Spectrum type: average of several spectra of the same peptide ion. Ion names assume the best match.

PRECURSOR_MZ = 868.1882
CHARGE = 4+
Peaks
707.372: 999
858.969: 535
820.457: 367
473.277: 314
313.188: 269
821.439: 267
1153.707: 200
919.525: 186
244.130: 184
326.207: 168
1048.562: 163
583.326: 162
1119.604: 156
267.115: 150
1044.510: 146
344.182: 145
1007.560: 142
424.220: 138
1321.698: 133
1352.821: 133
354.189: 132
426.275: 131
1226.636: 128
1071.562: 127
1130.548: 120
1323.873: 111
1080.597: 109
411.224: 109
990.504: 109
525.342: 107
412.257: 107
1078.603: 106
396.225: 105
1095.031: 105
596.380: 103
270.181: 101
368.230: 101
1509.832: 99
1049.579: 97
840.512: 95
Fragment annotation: [(424.22, "y(3) +YNK"), (707.37, "y(6) +PSV"), (354.19, "y(6)++"), (820.46, "y(7) +L"), (919.53, "y(8) +V"), (1048.56, "y(9) +E"), (1119.60, "y(10) +A"), (313.19, "b(3) +AQL"), (412.26, "b(4) +V"), (244.13, "y(2)-NH3"), (411.22, "int(PLAE)"), (1049.58, "y(9) isotope")]
Rank 1: AQLVAMLAQFEQHIEDDS[+114.0429]PLAEVLPSVYNK (0.90)
Modifications: a diglycine remnant of ubiquitin on S18 | Calculated monoisotopic mass: 3468.7235 Da | Order not shown by the fragments: A1-L3, A5-L20, P25-V27, Y28-K30

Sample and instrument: Sample source (organism): Escherichia coli. The fragmentation method was HCD.